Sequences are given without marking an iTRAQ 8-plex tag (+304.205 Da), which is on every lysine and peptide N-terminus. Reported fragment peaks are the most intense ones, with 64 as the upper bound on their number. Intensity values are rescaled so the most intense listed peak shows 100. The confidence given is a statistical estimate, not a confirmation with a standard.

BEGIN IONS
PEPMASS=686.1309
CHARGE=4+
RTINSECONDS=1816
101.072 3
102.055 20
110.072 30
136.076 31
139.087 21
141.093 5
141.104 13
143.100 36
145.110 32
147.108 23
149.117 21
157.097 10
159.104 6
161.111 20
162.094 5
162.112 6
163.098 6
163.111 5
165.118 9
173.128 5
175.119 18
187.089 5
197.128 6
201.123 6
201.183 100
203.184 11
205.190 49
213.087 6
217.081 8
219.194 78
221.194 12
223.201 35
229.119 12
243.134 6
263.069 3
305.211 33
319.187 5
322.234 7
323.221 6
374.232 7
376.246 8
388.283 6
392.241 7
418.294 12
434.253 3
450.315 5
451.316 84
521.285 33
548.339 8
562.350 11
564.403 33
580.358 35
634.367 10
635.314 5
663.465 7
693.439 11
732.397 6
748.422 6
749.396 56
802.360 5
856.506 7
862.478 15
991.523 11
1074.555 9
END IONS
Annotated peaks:
y(1) 451.316
y(2) 580.358
y(3) 693.439
y(4) 856.506
b(1) 392.241
b(2) 521.285
b(3) 634.367
b(4) 749.396
b(5) 862.478
b(6) 991.523
y(2)-H2O 562.350
b(7)-H2O 1074.555
immonium E 102.055
immonium Y 136.076
tag ion 305.211
Match: SEIDLETVKDM(ox)YLEK, firm
PTMs: oxidation on M11 | Mass error: -1.0 ppm | Share of listed intensity explained: 33% | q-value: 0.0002 | Neutral mass: 2740.494 Da | Order not fixed by the main ion series: T7-M11

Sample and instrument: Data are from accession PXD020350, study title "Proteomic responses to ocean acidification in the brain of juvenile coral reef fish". The biological material was derived from Acanthochromis polyacanthus. The peptides result from digestion with trypsin. Instrument | Q Exactive HF.